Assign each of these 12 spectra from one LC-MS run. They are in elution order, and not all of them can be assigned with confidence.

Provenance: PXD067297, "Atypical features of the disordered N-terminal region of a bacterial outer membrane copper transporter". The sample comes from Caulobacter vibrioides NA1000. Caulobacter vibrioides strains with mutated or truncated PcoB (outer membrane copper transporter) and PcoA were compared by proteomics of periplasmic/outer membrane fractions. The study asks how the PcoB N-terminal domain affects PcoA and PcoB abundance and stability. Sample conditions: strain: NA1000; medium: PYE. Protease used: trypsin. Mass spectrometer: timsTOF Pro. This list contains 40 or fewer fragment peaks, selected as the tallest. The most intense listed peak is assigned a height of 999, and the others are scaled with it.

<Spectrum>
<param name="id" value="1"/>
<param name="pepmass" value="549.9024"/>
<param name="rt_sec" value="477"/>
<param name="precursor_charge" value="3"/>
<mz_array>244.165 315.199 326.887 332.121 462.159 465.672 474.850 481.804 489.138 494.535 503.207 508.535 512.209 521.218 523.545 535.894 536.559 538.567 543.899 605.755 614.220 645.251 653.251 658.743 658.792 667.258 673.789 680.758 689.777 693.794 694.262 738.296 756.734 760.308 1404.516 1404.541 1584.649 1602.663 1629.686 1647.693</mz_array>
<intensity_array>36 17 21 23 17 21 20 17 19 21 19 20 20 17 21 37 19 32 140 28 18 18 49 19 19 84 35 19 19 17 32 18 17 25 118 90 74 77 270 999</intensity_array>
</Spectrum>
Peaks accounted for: 244.165: y_2; 315.199: y_3; 543.899: prec-H2O+++; 667.258: b_12++; 673.789: y_12++; 738.296: y_13++; 1404.541: b_13; 1647.693: prec
First choice: ATEHHGTTETTEAPK with a calcium ion in place of two protons (+37.947 Da); the site is not settled [tentative]

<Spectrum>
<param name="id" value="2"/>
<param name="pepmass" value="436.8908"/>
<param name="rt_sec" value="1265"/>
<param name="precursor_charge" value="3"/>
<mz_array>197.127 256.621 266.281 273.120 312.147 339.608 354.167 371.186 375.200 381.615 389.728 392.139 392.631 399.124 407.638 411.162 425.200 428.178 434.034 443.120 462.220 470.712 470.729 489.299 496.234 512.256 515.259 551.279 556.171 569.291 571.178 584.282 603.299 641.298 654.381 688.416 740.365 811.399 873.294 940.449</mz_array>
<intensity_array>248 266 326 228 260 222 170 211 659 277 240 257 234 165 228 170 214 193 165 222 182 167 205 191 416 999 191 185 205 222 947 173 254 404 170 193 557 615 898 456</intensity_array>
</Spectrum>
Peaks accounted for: 312.147: y_5-H2O++; 375.200: y_3; 462.220: y_8-NH3++; 470.729: y_8++; 512.256: y_4; 551.279: b_6-H2O; 569.291: b_6; 641.298: y_5; 740.365: y_6; 811.399: y_7; 940.449: y_8
First choice: T[-18.0106]ATLEAVEHAER [tentative] or TAT[-18.0106]LEAVEHAER [tentative]

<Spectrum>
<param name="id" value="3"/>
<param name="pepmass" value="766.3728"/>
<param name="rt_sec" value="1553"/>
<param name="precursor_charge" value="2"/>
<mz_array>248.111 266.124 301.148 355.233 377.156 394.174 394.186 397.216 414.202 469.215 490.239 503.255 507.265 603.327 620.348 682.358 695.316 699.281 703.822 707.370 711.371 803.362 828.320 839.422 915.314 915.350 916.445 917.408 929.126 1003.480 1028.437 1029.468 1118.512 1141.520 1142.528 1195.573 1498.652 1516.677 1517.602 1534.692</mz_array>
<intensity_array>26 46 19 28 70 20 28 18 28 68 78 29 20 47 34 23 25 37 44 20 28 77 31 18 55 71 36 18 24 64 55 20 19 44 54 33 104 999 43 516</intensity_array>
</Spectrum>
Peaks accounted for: 301.148: b_4; 414.202: y_3-H2O; 503.255: y_4; 711.371: b_8-H2O; 803.362: y_7; 916.445: y_8; 1003.480: y_9; 1029.468: b_11; 1118.512: y_10
First choice: SAAALDSIGNEAEQR [good]

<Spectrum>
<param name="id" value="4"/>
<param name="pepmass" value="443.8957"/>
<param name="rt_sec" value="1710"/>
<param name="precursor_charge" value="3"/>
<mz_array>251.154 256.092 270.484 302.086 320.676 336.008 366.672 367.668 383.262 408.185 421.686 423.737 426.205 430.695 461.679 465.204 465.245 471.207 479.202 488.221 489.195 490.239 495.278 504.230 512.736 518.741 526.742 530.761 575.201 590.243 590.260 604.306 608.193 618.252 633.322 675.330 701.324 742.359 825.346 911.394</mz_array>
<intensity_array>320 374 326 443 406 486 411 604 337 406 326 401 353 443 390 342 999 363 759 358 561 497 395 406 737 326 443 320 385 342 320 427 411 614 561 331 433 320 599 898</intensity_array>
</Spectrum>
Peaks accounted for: none
First choice: no peptide assigned

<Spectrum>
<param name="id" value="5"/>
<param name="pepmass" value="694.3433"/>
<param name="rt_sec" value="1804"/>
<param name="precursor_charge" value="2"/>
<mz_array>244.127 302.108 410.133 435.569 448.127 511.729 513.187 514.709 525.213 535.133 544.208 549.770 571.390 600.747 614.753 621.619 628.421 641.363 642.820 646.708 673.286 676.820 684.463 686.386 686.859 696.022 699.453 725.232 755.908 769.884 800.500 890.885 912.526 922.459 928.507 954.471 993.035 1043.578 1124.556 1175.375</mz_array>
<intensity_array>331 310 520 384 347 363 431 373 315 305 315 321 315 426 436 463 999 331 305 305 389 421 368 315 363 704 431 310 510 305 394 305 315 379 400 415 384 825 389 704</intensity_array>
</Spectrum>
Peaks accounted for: 571.390: y_5; 628.421: y_6; 699.453: y_7; 800.500: y_8; 1043.578: y_10
First choice: DNDDQTAGIAIVR [good]

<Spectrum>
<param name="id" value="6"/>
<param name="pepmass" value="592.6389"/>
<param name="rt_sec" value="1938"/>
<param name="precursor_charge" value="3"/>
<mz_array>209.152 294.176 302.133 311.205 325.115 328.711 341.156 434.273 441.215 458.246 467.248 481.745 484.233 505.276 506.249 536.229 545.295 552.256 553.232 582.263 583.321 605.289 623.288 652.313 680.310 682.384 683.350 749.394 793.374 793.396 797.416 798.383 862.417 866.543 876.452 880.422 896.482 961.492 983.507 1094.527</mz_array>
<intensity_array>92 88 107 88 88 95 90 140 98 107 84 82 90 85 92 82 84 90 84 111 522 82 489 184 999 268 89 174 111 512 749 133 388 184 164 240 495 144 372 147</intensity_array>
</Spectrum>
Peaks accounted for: 302.133: internal SVD; 481.745: b_11-NH3++; 552.256: b_6; 583.321: y_5; 605.289: b_7-H2O; 623.288: b_7; 652.313: a_8; 680.310: b_8; 682.384: y_6; 793.396: b_9; 797.416: y_7; 862.417: b_10-H2O; 880.422: b_10; 896.482: y_8; 961.492: b_11-H2O; 983.507: y_9; 1094.527: b_12
First choice: HVGSNGAGLSVDVDT[-18.0106]IPR [speculative] or HVGSNGAGLSVDVD[-18.0106]TIPR [speculative]

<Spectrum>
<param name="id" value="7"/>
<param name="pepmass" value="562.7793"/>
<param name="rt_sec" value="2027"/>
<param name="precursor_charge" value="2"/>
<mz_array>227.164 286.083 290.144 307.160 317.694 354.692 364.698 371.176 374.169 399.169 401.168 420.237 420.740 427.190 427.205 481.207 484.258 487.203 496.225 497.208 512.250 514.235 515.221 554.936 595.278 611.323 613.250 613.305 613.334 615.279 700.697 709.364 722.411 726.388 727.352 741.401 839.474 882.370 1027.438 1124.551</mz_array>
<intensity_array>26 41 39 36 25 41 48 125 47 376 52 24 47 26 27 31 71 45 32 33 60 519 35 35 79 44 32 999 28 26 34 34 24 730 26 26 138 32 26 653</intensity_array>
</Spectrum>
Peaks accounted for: 286.083: b_3; 290.144: y_2; 307.160: y_5++; 354.692: y_6-H2O++; 371.176: a_4; 399.169: b_4; 420.237: y_7++; 427.205: y_3; 484.258: a_5; 496.225: y_4-H2O; 497.208: y_4-NH3; 512.250: b_5; 514.235: y_4; 611.323: b_6; 613.305: y_5; 709.364: y_6-NH3; 726.388: y_6; 839.474: y_7; 1124.551: prec
First choice: C[+39.9949]AALIVSHDR [fair]

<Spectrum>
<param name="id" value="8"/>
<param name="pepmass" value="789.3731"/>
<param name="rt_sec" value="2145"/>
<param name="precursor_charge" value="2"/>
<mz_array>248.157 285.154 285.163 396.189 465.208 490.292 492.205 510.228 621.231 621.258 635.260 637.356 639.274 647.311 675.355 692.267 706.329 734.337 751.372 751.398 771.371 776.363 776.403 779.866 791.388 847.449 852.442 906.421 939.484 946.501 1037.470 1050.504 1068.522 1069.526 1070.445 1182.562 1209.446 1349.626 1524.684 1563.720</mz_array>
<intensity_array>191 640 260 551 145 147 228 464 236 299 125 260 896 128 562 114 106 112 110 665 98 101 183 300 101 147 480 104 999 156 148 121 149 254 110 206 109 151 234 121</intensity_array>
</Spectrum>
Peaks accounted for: 248.157: y_2; 396.189: b_4; 490.292: y_4; 510.228: b_5; 621.258: b_6-H2O; 637.356: y_5; 639.274: b_6; 647.311: y_11-NH3++; 751.398: y_6; 852.442: y_7; 939.484: y_8; 1050.504: y_9-H2O; 1068.522: y_9; 1070.445: b_10-H2O; 1182.562: y_10; 1349.626: y_12-H2O
First choice: LN[-17.0265]GQNESTNFELTK [tentative] or LNGQ[-17.0265]NESTNFELTK [speculative]

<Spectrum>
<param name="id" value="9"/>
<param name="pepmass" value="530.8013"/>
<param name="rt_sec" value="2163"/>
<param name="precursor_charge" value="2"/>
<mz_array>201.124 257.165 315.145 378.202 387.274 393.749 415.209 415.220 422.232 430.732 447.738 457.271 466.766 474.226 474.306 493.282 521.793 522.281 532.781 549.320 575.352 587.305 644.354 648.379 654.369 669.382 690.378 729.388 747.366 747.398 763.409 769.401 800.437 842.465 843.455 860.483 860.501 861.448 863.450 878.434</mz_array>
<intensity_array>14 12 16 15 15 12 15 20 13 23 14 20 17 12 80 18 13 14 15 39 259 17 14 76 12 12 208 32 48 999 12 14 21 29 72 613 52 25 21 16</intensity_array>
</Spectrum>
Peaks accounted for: 201.124: b_2; 257.165: y_2-NH3; 387.274: y_3; 422.232: y_8-NH3++; 457.271: y_4-NH3; 474.306: y_4; 521.793: prec-H2O++; 575.352: y_5; 587.305: b_6; 690.378: y_6; 729.388: y_7-H2O; 747.398: y_7; 769.401: b_8-H2O; 842.465: y_8-H2O; 843.455: y_8-NH3; 860.483: y_8
First choice: SLLGDTSLVR [firm]

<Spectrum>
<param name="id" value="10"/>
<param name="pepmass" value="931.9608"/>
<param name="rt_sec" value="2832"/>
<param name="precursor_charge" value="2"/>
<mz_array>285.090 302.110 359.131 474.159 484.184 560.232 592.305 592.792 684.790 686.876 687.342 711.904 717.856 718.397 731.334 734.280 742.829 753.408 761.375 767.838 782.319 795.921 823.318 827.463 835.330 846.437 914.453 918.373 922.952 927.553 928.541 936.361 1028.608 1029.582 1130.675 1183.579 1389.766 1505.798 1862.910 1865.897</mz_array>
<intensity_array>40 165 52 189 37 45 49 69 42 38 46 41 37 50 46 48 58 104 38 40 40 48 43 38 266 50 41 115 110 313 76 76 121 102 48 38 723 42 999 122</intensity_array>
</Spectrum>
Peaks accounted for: 359.131: b_3; 474.159: b_4; 686.876: y_13-NH3++; 734.280: b_6; 835.330: b_7; 918.373: b_8-H2O; 922.952: prec-H2O++; 927.553: y_9; 936.361: b_8; 1028.608: y_10; 1389.766: y_13; 1862.910: prec
First choice: GDWDPYTTPIITEVAGK [good]

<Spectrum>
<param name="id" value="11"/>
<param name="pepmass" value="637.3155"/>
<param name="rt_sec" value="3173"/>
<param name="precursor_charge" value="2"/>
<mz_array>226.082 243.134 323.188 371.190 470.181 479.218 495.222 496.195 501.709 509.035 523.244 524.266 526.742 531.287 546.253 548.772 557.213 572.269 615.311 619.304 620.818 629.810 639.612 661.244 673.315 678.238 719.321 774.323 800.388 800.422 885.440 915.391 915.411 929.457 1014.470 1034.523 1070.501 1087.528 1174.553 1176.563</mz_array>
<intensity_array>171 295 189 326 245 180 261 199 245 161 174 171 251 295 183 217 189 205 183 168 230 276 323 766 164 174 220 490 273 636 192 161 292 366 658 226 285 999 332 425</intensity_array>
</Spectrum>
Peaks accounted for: 243.134: y_2-NH3; 371.190: y_3-H2O; 496.195: b_5; 885.440: b_8; 929.457: y_7; 1014.470: b_9; 1070.501: y_9-NH3; 1087.528: y_9; 1174.553: y_10
First choice: VSSAEYLLEQL plus a sodium ion in place of a proton (+21.982 Da), site not determined [good]

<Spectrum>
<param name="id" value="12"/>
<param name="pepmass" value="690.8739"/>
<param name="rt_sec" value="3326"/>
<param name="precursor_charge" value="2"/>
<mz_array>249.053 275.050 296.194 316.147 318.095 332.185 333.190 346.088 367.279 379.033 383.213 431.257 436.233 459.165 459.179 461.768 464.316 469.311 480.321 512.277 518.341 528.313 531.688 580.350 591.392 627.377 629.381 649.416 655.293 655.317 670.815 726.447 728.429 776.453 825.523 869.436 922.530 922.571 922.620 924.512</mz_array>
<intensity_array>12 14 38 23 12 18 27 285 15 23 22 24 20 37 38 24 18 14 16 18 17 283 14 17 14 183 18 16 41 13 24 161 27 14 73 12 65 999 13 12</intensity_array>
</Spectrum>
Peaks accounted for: 275.050: b_2; 296.194: internal PVV; 318.095: a_3; 346.088: b_3; 431.257: y_4; 459.179: b_4; 518.341: y_10++; 528.313: y_5; 627.377: y_6; 655.293: b_6; 726.447: y_7; 825.523: y_8; 922.571: y_9
First choice: C[+39.9949]MALPVVVPVGQK [fair]